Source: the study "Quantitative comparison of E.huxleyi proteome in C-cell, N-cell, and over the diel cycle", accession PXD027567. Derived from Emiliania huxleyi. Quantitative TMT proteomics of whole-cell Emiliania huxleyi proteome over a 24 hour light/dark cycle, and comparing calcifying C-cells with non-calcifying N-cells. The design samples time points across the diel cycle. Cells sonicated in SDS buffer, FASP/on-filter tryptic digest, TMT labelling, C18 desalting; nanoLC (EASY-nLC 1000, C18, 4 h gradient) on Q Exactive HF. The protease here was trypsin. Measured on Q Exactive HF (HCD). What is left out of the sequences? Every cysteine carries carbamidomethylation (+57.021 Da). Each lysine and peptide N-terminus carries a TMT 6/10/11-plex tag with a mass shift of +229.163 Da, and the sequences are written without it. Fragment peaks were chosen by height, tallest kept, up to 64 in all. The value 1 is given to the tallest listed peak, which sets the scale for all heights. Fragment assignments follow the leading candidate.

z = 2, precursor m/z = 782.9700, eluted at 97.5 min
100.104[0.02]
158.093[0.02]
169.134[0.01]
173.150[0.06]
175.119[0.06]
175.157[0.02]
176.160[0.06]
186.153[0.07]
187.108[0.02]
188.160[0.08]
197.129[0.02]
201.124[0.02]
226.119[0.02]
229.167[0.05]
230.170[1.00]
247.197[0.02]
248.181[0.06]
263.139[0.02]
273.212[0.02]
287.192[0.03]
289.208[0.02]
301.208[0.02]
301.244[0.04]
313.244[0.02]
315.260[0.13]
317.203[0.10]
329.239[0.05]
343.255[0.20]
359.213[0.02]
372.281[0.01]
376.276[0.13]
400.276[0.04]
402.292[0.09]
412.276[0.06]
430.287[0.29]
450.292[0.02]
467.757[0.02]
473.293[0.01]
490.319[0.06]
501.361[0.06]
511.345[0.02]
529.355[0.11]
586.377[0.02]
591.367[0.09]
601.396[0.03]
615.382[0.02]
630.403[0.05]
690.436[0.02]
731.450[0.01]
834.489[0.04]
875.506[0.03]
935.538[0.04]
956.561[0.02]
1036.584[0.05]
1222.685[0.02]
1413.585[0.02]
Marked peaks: 230.170 [intact tag], 430.287 [b2], 343.255 [b1], 315.260 [a1], 376.276 [y1], 529.355 [b3], 591.367 [y3], 402.292 [a2], 501.361 [a3], 412.276 [b2-H2O], 490.319 [y2], 1036.584 [y8], 630.403 [b4], 834.489 [y6], 935.538 [y7], 875.506 [b7], 956.561 [b8-H2O], 690.436 [y4], 511.345 [b3-H2O], 187.108 [int SV], 1222.685 [y10], 201.124 [int VT], 731.450 [b5], 473.293 [y2-NH3]
Possible identities:
* LSVTTGSVTNK (firm, 99%)
PTMs: only the fixed ones
Molecular formula: C62[13C]8H123N15[15N]2O22
Error: +1.1 ppm
Bond coverage: 9 of 10
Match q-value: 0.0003
Precursor neutral mass: 1563.925 Da
Stretches of unproven order: G6-S7